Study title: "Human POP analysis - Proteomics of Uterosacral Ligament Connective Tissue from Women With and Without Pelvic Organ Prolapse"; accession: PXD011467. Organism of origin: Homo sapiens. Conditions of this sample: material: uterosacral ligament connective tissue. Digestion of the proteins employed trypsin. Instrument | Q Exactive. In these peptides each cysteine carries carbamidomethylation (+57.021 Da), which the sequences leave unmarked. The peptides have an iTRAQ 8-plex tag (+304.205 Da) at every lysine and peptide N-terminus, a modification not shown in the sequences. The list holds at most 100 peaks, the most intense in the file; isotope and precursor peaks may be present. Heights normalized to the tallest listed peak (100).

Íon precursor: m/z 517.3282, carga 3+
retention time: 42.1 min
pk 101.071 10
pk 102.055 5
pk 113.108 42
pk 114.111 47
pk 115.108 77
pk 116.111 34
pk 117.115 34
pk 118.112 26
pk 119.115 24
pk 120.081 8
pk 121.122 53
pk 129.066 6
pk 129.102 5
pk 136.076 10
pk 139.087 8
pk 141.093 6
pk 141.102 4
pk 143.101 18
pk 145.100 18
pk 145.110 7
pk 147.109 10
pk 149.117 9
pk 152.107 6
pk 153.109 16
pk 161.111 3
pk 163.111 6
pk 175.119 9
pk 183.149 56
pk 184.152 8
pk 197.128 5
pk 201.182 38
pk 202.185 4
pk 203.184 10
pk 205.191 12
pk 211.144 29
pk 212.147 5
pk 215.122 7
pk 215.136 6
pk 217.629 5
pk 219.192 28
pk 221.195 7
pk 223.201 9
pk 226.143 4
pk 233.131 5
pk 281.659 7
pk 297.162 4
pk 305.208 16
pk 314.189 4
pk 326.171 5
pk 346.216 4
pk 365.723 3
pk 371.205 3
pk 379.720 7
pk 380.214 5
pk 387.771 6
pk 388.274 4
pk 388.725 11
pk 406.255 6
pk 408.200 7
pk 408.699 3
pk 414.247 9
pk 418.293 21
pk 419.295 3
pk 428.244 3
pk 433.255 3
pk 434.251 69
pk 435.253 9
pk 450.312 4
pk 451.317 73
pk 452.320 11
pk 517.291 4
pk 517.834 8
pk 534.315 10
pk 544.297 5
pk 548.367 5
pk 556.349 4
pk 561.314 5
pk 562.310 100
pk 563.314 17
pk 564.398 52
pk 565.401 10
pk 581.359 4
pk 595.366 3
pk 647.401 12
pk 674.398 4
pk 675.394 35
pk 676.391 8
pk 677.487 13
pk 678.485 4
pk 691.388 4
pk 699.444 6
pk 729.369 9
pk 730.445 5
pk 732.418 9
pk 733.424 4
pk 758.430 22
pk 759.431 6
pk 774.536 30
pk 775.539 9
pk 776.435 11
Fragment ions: y1 = 451.317; y2 = 564.398; y3 = 677.487; y4 = 774.536; y4++ = 387.771; b1 = 434.251; b2 = 562.310; b3 = 675.394; b4 = 776.435; b2-H2O = 544.297; b4-H2O = 758.430; a1 = 406.255; a2 = 534.315; a3 = 647.401; int(PL-CO) = 183.149; int(LT-H2O) = 197.128; int(PL) = 211.144; int(LT) = 215.136; Q immonium = 101.071; E immonium = 102.055; whole tag = 305.208; reporter ion = 113.108; reporter ion = 114.111; reporter ion = 115.108; reporter ion = 116.111; reporter ion = 117.115; reporter ion = 118.112; reporter ion = 119.115; reporter ion = 121.122; int(PL-CO) iso1 = 184.152; int(PL) iso1 = 212.147; y4++ iso1 = 388.274; b1 iso1 = 435.253; y1 iso1 = 452.320; b2 iso1 = 563.314; y2 iso1 = 565.401; y3 iso1 = 678.485; b4-H2O iso1 = 759.431; y4 iso1 = 775.539
Best candidate: EQLTPLIK - firm, 99%
Modifications: only the fixed ones
Chemical formula: C57[13C]14H124N16[15N]2O19
Monoisotopic mass: 1548.9701 Da
Precursor mass error: -4.7 ppm
Explained intensity: 68%
Bonds covered: 7 of 7
Neutral mass: 1548.963 Da
Order not fixed by the main ion series: none